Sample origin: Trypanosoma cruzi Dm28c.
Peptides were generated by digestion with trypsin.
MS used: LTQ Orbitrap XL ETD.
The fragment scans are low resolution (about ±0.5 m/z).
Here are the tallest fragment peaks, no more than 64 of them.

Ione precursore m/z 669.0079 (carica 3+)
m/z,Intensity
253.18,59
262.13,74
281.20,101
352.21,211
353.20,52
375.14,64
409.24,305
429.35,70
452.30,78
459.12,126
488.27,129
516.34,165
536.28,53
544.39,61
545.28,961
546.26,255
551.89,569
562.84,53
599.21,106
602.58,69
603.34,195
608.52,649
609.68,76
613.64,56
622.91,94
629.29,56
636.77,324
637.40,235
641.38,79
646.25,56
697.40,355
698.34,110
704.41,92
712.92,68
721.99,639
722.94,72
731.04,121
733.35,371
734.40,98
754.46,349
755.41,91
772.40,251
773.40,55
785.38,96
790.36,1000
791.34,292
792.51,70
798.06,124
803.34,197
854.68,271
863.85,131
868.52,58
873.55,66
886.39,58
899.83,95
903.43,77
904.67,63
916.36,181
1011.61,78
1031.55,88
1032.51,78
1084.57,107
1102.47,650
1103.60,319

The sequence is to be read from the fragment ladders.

Precursor at m/z 669.0079 and 3+, hence neutral mass 2004.002 Da.

y series read C-terminus first; origin at water plus a proton (19.018):
y 545.28: +526.26 = an unassigned stretch
y 646.25: +100.97 = T
y 733.35: +87.10 = S
y 790.36: +57.01 = G
y 903.43: +113.07 = L/I
Between the last y ion and the whole peptide (MH+): 1101.58 = an unassigned stretch

b series from the N-terminal end, starting value H+ (1.007):
b2 262.13: +261.12 = maybe C(+57.02) + T, or F + N, or M(+15.99) + N; order not shown
b3 375.14: +113.01 = L/I
b4 488.27: +113.13 = L/I
b5 603.34: +115.07 = D
b6 704.41: +101.07 = T
b7 803.34: +98.93 = V
b8 916.36: +113.02 = L/I
b9 1031.55: +115.19 = D
b10 1102.47: +70.92 = A

What the steps support is <261.12>LLDTVLDALGST<526.26>; they leave the rest open. Mass does not tell L from I, so L stands for either.

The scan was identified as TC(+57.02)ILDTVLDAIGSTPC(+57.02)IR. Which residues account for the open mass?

The gap of 261.12 is TC(+57.02), calculated 261.078.
The gap of 526.26 is PC(+57.02)IR, calculated 526.269.
The whole peptide comes to 2004.002 Da, against 2004.002 measured.

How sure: 99%
Peak assignments:
262.13  b2
375.14  b3
452.30  y8++
488.27  b4
516.34  b9++
536.28  y10-H2O++
545.28  y4
546.26  y4 isotope
551.89  b10++
599.21  b11-H2O++
603.34  b5
608.52  b11++
629.29  y5-NH3
636.77  b12++
646.25  y5
704.41  b6
721.99  b14-H2O++
731.04  b14++
733.35  y6
734.40  y6 isotope
772.40  y7-H2O
785.38  b7-H2O
790.36  y7
791.34  y7 isotope
803.34  b7
886.39  y8-NH3
903.43  y8
916.36  b8
1031.55  b9
1102.47  b10
1103.60  b10 isotope